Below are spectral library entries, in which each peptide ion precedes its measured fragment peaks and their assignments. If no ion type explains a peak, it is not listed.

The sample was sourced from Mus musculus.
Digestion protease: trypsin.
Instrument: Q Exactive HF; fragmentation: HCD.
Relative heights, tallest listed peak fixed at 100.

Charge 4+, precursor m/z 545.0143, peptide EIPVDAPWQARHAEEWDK
101.072=3.98 immonium Q
102.055=12.48 a1
110.072=7.65 immonium H
129.102=15.99 y1-H2O
130.086=14.21 y1-NH3
147.113=24.11 y1
159.077=10.18 DA-CO internal
159.092=22.02 immonium W
169.098=4.71 AP internal
169.133=80.08 PV-CO internal
187.071=4.49 DA internal
197.128=51.27 PV internal
215.139=100.00 a2
225.123=5.85 b2-H2O
243.133=14.43 b2
262.139=13.49 y2
312.155=24.13 PVD internal
383.192=15.33 PVDA internal
412.197=4.13 PWQ internal
448.219=10.32 y3
480.243=10.68 PVDAP internal
484.482=16.06 y16^4
484.735=16.64 y16^4 isotope
518.247=28.66 y12^3
541.921=5.34 y13^3
571.272=14.00 y9^2
577.259=7.53 y4
580.268=7.54 y14^3
613.288=4.30 y15^3
626.792=9.60 y10-NH3^2
635.300=21.35 y10^2
645.644=5.97 y16^3
728.340=16.96 y11^2
776.866=48.32 y12^2
812.385=29.22 y13^2
861.387=4.29 y14-NH3^2
869.898=41.55 y14^2
919.431=15.72 y15^2
Confidence: almost certain